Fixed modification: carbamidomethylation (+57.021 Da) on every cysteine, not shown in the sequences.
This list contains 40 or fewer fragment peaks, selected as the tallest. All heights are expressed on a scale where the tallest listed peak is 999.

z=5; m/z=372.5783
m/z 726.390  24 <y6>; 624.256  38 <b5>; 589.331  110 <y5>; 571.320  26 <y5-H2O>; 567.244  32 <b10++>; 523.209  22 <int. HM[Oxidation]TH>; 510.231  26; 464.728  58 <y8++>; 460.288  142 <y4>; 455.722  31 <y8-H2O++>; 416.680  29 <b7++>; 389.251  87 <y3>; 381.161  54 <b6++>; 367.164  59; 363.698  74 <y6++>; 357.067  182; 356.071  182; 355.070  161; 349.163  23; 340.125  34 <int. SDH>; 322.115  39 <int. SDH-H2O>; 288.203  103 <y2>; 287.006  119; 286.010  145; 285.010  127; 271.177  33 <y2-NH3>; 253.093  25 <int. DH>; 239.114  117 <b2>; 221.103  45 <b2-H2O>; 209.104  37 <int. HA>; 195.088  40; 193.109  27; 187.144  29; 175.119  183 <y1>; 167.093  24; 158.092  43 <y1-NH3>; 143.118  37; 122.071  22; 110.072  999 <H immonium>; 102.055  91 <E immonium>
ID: THM[Oxidation]THHAVSDHEATLR, confident, 99%
Mods: oxidation on M3
Molecular formula: C76H119N27O26S
Theoretical neutral mass: 1857.8540 Da
Mass error: +0.6 ppm
Cleavages seen: 11 of 15

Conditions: The sample is from Homo sapiens. Conditions of this sample: strain: EBV-transformed B-lymphoblastoid cell line; material: cells; medium: RPMI with 10% fetal calf serum; extract: HLA-DQ bound peptides, anti-DQ affinity purification and acid elution; method: nano-LC C18, Q Exactive data-dependent acquisition, positive mode. Dissociation method: HCD.